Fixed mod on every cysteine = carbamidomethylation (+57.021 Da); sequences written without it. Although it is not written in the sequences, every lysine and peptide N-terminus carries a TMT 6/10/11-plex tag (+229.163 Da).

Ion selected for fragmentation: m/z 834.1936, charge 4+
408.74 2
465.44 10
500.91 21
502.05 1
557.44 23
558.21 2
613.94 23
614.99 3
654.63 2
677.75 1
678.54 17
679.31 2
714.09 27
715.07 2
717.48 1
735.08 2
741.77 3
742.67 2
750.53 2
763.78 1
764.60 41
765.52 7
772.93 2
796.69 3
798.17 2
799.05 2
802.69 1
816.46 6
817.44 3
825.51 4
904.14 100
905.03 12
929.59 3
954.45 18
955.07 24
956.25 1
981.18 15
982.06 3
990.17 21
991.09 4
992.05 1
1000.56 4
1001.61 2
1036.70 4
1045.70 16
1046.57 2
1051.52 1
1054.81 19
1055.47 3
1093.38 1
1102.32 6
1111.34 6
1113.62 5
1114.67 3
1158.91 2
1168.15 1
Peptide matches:
* MGVEAVIALLEATPDTPACVVSLNGNHAVR - fairly high, 90%
Calculated mass: 3332.7424 Da
Precursor error: +0.9 ppm
Share of listed intensity explained: 77%
Cleavages seen: 8 of 29
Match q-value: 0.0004
Taxon: Homo sapiens
Observed mass: 3332.745 Da
Stretches of unproven order: M1-V6, P14-R30
Explained peaks: 904.14 y17 2+, 954.45 y18 2+, 990.17 y19 2+, 1054.81 y20 2+, 1111.34 y21 2+, 816.46 b6, 929.59 b7, 1000.56 b8, 500.91 b8 2+, 1113.62 b9, 557.44 b9 2+, 613.94 b10 2+, 678.54 b11 2+, 714.09 b12 2+, 764.60 b13 2+, 981.18 y19-H2O 2+, 1045.70 y20-H2O 2+, 465.44 b7 2+ or y4-NH3, 817.44 b6 M+1, 1001.61 b8 M+1, 1114.67 b9 M+1

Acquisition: The sample is from Homo sapiens. Conditions of this sample: fraction: 5. Protease used: trypsin. Peptides were fragmented with CID and the spectra were recorded on Orbitrap Fusion Lumos. Fragments were measured at unit resolution, so match them within 0.5 m/z.